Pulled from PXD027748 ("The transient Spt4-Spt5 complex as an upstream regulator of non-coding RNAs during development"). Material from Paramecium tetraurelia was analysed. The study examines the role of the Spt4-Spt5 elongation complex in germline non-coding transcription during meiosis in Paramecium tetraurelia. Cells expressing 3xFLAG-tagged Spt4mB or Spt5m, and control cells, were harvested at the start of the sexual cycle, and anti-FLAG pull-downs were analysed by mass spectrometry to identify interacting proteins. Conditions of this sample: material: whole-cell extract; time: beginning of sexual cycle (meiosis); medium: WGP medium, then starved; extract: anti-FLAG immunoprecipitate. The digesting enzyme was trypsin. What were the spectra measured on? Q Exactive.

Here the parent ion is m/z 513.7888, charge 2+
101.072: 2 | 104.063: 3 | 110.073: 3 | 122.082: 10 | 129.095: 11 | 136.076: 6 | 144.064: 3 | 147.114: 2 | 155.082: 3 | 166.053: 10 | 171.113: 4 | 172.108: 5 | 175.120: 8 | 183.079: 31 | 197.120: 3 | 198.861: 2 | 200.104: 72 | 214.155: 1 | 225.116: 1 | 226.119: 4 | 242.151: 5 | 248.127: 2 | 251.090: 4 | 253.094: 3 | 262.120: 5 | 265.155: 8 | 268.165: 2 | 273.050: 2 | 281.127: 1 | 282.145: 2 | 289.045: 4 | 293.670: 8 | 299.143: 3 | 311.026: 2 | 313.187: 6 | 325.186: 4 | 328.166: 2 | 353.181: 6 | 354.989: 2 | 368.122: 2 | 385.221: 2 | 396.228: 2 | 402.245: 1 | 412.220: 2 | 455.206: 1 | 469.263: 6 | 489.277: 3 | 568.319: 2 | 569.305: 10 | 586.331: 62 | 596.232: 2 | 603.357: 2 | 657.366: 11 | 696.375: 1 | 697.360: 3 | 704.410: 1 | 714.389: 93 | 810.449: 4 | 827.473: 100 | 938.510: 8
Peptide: AQLGAPSNLR
How sure: moderate, 70%
Next best: AQLGAPSNIR - very low, 25%
Mass alone cannot separate the I and L versions.
Measured neutral mass: 1025.563 Da
Identified fragments under the best match: 175.120 -> y1; 402.245 -> y3; 489.277 -> y4; 586.331 -> y5; 293.670 -> y5^2; 657.366 -> y6; 714.389 -> y7; 827.473 -> y8; 200.104 -> b2; 313.187 -> b3; 385.221 -> y3-NH3; 568.319 -> y5-H2O; 569.305 -> y5-NH3; 696.375 -> y7-H2O; 697.360 -> y7-NH3; 810.449 -> y8-NH3; 938.510 -> y9-NH3; 469.263 -> y9-H2O^2; 183.079 -> b2-NH3; 353.181 -> b4-NH3; 172.108 -> a2; 171.113 -> internal LG; 214.155 -> internal QL-CO; 226.119 -> internal GAP; 242.151 -> internal QL; 412.220 -> internal PSNL; 101.072 -> Imm-Q